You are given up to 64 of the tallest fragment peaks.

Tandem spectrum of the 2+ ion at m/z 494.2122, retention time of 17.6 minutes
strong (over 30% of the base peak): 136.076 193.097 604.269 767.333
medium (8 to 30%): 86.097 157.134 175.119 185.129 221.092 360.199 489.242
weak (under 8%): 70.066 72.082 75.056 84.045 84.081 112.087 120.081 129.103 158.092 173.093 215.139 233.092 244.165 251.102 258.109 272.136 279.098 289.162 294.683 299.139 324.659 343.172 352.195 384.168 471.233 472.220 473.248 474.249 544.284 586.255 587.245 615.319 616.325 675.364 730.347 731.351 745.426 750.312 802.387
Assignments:
- 175.119: y1
- 289.162: y2
- 360.199: y3
- 489.242: y4
- 604.269: y5
- 767.333: y6
- 384.168: y6++
- 221.092: b2
- 158.092: y1-NH3
- 272.136: y2-NH3
- 343.172: y3-NH3
- 471.233: y4-H2O
- 472.220: y4-NH3
- 586.255: y5-H2O
- 587.245: y5-NH3
- 750.312: y6-NH3
- 193.097: a2
- 251.102: internal-YD-CO
- 279.098: internal-YD
- 84.045: imm. E-H2O
- 112.087: imm. R-NH3
- 136.076: imm. Y
Suggested sequence: GYYDEANR
Estimated probability: 99%
Precursor mass error: +0.5 ppm
Matched intensity: 78%
Backbone bonds with an ion: 6 of 7
Protein match: Small ribosomal subunit protein uS4 (rpsD, Q0RRP4)
Protein positions: 76-83
Organism: Frankia alni
Another precursor seems to contribute: ALADAAPGSGR [z=2] - b2 185.129, y5 473.248, y6 544.284, y7 615.319, y8 730.347

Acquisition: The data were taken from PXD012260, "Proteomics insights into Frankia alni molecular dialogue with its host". The sample was prepared from Frankia alni ACN14a. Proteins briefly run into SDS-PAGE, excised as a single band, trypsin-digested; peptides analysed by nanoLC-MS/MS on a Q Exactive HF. Conditions of this sample: strain: ACN14a. Proteins were proteolysed with trypsin.